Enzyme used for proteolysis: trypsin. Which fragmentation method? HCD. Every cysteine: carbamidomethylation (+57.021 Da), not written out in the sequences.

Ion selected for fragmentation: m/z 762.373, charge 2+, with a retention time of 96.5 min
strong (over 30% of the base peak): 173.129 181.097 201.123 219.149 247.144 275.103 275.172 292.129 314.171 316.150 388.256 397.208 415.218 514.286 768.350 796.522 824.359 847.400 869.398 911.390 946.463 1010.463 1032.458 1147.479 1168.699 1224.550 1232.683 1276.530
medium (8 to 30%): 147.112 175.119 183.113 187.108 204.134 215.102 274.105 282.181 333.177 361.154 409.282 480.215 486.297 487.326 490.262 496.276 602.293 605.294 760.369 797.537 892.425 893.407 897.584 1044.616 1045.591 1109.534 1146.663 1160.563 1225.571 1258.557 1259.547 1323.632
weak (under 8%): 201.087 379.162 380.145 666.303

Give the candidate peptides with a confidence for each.
1) VTVDVVSGTWM(ox)GEK | confident

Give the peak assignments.
147.112 y1 | 333.177 y3 | 480.215 y4 | 666.303 y5 | 824.359 y7 | 911.390 y8 | 1010.463 y9 | 1109.534 y10 | 1224.550 y11 | 1323.632 y12 | 201.123 b2 | 415.218 b4 | 514.286 b5 | 316.150 y3-NH3 | 602.293 y5-CH4SO | 847.400 y8-CH4SO | 946.463 y9-CH4SO | 1160.563 y11-CH4SO | 183.113 b2-H2O | 282.181 b3-H2O | 397.208 b4-H2O | 496.276 b5-H2O | 173.129 a2 | 314.171 int VDV
Further peaks fit a co-eluting peptide: FVEDYTYDVTDR (2+, m/z 761.84): 175.119 y1 | 247.144 b2 | 490.262 y4 | 768.350 y6 | 869.398 y7 | 1032.458 y8 | 1276.530 y10